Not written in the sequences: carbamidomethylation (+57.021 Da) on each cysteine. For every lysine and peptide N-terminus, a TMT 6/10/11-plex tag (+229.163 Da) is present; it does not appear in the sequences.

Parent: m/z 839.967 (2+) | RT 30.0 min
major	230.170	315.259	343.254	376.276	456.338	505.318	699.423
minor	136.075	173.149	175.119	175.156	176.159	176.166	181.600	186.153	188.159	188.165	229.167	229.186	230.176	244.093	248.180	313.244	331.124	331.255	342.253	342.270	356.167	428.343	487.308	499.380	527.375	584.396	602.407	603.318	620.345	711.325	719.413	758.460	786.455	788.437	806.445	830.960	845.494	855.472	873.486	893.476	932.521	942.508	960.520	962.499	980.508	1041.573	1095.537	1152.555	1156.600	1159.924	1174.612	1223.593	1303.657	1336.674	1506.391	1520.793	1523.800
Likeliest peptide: ILAGDSSSVDEK (0.99)
Bond coverage: 11 of 11
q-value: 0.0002
Protein's organism: Rattus norvegicus
Precursor neutral mass: 1677.919 Da
Residues the ladder does not order: none
Identified fragments:
m/z 230.170: cleaved tag
m/z 343.254: b1
m/z 505.318: y2
m/z 315.259: a1
m/z 456.338: b2
m/z 376.276: y1
m/z 699.423: b5
m/z 527.375: b3
m/z 980.508: y7
m/z 620.345: y3
m/z 1174.612: b10
m/z 1223.593: y10
m/z 1336.674: y11
m/z 1152.555: y9
m/z 806.445: y5
m/z 584.396: b4
m/z 873.486: b7
m/z 428.343: a2
m/z 487.308: y2-H2O
m/z 960.520: b8
m/z 786.455: b6
m/z 719.413: y4
m/z 932.521: a8
m/z 1095.537: y8
m/z 499.380: a3
m/z 845.494: a7
m/z 942.508: b8-H2O
m/z 830.960: p-H2O(2+)
m/z 1041.573: b9-H2O
m/z 893.476: y6
m/z 1303.657: b11
m/z 855.472: b7-H2O
m/z 244.093: int AGD
m/z 1156.600: b10-H2O
m/z 788.437: y5-H2O
m/z 331.124: int AGDS
m/z 758.460: a6
m/z 603.318: y3-NH3
m/z 962.499: y7-H2O

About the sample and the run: Sample from Rattus norvegicus. Recorded for this sample: material: whole brain. The protein sample was treated with trypsin for digestion. Data were collected with HCD fragmentation on Orbitrap Fusion.